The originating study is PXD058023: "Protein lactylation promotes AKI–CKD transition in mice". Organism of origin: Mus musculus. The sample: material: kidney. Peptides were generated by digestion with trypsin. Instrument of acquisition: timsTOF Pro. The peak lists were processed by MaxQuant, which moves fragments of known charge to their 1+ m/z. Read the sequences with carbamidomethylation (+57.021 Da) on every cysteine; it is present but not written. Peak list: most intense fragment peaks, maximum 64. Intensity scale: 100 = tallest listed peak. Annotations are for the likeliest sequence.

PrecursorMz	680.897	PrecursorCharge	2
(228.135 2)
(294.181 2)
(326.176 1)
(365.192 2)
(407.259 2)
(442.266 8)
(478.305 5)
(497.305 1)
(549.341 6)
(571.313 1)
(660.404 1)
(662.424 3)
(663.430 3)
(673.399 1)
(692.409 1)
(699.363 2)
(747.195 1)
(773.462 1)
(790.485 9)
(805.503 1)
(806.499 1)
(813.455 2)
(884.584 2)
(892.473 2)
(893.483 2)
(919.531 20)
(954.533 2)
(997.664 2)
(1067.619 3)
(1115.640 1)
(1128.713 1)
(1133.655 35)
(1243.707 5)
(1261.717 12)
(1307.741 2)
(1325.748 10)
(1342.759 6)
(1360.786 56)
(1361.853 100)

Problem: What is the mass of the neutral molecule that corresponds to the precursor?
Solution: Neutral mass = 2 × (m/z − 1.00728) = 1359.779 Da.

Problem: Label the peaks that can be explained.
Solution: 294.181: y(2) | 407.259: y(3) | 478.305: y(4) | 549.341: y(5) | 662.424: y(6) | 790.485: y(7) | 919.531: y(8) | 1133.655: y(9) | 1261.717: y(10) | 228.135: b(2) | 442.266: b(3) | 571.313: b(4) | 699.363: b(5) | 954.533: b(8) | 1067.619: b(9) | 773.462: y(7)-NH3 | 1115.640: y(9)-H2O | 1243.707: y(10)-H2O | 1360.786: prec

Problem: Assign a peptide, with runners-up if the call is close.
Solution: VQK(+86.04)EQLAAIFK 90%

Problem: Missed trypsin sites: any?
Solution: None were missed.